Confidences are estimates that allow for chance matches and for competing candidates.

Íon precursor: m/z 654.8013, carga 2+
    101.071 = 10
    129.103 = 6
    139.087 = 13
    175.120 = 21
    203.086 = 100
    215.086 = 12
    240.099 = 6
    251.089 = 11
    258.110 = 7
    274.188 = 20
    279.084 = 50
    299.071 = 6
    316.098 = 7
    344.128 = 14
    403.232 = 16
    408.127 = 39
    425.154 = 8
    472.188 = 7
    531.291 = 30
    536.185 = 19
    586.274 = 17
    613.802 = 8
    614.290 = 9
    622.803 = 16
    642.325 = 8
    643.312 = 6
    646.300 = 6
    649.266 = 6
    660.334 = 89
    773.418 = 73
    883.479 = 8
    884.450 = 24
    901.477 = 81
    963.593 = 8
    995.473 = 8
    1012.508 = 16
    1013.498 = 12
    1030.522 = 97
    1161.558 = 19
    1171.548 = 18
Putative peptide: M(+15.99)MEQIEQEVR
Certainty: 95%
Also possible: MM(+15.99)EQIEQEVR (5%)
Same sequence; the site is what is uncertain.
PTMs: oxidation on M1; Monoisotopic mass: 1307.5850 Da; Error: +2.3 ppm; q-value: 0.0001; Order not fixed by the main ion series: none
Peak annotations, assuming the first: Q immonium (101.071), y1 (175.120), b2-64 (215.086), internal EQ-18 (240.099), a2 (251.089), internal EQ (258.110), y2 (274.188), b2 (279.084), b3-64 (344.128), y3 (403.232), b3 (408.127), b4-64 (472.188), y4 (531.291), b4 (536.185), prec-64^2 (622.803), y5-18 (642.325), y5-17 (643.312), b5 (649.266), y5 (660.334), y6 (773.418), y7-17 (884.450), y7 (901.477), y8-18 (1012.508), y8-17 (1013.498), y8 (1030.522), y9 (1161.558)

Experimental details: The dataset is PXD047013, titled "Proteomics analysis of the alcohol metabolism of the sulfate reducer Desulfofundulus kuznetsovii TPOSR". The sample was prepared from Desulfofundulus sp. TPOSR. Sample conditions: strain: TPOSR (DSM 110707); genome: GCF_011393055.1; material: cells; treatment: lactate (20 mM) as electron donor; time: mid-exponential phase. The protease here was trypsin. Note that the data were acquired on Orbitrap Exploris 480 with HCD fragmentation.